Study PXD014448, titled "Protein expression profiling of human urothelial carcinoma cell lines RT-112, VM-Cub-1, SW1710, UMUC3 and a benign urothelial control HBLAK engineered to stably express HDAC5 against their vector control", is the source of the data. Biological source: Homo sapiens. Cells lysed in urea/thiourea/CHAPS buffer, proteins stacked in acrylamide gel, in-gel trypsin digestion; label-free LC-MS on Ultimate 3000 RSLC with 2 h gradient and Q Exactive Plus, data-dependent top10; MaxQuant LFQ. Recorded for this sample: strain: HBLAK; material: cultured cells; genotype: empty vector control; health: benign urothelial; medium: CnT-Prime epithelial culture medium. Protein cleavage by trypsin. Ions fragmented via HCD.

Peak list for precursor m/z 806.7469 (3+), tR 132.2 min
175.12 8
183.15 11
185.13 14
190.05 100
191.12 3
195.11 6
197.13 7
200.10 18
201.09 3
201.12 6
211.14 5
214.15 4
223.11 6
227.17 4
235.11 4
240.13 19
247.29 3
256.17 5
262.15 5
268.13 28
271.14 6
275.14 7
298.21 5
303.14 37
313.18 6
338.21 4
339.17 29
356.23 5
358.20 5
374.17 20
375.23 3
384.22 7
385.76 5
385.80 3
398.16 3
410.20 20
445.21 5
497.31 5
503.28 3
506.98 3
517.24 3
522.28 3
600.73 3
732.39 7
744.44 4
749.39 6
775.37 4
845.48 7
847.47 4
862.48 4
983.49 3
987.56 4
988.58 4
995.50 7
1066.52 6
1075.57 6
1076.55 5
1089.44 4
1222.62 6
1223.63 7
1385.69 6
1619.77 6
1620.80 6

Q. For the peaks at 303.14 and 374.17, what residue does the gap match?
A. The separation is 71.03, consistent with alanine (A) at residue mass 71.04.

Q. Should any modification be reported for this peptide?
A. Yes, specifically acetylation on the N-terminus and oxidation on M1.

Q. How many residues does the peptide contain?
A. 20 residues.

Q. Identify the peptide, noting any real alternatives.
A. (ac)-M(ox)IAAQLLAYYFTELKDDQVK - high, 99%

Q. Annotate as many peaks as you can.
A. {"b_1": 190.05, "int(IAA)": 256.17, "int(AAQ)": 271.14, "a_2": 275.14, "int(LLA)": 298.21, "b_2": 303.14, "int(AQL)": 313.18, "y_3-H2O": 356.23, "b_3": 374.17, "int(IAAQ)": 384.22, "b_4": 445.21, "y_6": 732.39, "y_7": 845.48, "y_9": 1075.57, "y_10": 1222.62, "y_10 M+1": 1223.63, "y_11": 1385.69, "y_13": 1619.77}

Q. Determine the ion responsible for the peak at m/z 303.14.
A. The identity of the m/z 303.14 peak is b_2: the first 2 residues (MI), charge 1+.

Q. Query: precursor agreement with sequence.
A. By calculation the m/z is 806.7469, which means an error of 0.0 ppm.

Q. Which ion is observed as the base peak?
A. The signal at m/z 190.05 is annotated b_1: the first residue (M), charge 1+.